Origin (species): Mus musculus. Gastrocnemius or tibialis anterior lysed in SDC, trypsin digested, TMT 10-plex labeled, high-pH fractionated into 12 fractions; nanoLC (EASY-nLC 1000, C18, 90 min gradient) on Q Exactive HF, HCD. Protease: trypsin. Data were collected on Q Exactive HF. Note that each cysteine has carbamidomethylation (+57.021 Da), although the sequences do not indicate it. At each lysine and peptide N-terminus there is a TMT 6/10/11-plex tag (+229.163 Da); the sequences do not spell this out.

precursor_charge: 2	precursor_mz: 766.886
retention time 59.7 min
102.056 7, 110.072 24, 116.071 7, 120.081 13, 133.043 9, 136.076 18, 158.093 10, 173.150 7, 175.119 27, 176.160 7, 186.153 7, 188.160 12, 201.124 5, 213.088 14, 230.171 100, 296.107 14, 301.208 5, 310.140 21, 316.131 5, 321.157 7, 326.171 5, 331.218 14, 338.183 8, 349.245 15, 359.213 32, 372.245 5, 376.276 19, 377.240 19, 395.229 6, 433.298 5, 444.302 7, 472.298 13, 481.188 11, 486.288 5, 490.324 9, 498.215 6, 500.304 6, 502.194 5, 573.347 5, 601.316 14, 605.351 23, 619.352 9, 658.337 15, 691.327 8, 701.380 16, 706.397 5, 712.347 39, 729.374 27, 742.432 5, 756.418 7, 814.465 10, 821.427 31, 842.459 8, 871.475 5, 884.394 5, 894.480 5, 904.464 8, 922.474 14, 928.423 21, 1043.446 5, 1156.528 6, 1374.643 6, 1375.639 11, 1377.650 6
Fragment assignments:
Imm-F	120.081
Imm-C(cam)	133.043
Imm-Y	136.076
y1-NH3+	158.093
y1+	175.119
cleaved tag	230.171
y2-NH3+	321.157
y2+	338.183
a1+	349.245
b1+	377.240
y3-NH3+	481.188
b2+	490.324
y3+	498.215
b3+	605.351
b4+	706.397
y5+	712.347
b5+	821.427
a6+	894.480
b6-H2O+	904.464
b6+	922.474
y7+	928.423
y8+	1043.446
y9+	1156.528
Proposed sequence: FLDTDTICYR 99%
Explained intensity: 50%
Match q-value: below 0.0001
Source protein: ATP synthase mitochondrial F1 complex assembly factor 2 (Atpaf2, Q91YY4)
Species: Mus musculus
Precursor neutral mass: 1531.757 Da